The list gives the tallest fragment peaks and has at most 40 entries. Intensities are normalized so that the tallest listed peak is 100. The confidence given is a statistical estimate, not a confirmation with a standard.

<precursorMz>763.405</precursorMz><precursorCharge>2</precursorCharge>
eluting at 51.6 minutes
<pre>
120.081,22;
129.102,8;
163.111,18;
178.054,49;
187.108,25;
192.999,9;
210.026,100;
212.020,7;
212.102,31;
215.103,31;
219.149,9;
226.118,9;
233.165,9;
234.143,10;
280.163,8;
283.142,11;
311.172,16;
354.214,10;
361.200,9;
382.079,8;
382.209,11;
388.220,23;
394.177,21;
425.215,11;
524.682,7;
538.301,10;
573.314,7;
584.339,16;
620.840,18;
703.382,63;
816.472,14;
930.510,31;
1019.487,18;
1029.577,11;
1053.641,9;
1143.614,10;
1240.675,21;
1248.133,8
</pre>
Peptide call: DVAPNVNLPLVC[Carbamidomethyl]SK
ID confidence: 0.99
Next best: -
Formula: C66H112N18O21S | Cleavages seen: 9 of 13 | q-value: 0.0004 | Observed mass: 1524.795 Da | Residues whose order the peaks leave open: D1-V2, P9-V11, S13-K14
Interpreted peaks: 703.382 is y6 | 215.103 is b2 | 930.510 is y8 | 187.108 is a2 | 1240.675 is y11 | 394.177 is y3 | 620.840 is y11++ | 311.172 is int PNV | 816.472 is y7 | 283.142 is int APN | 1029.577 is y9 | 382.209 is int VAPN | 425.215 is int PNVN | 234.143 is y2 | 538.301 is int PNVNL | 1143.614 is y10 | 129.102 is y1-H2O

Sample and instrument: Peptides were produced with trypsin as the protease. Mass spectrometer Q Exactive, fragmentation HCD.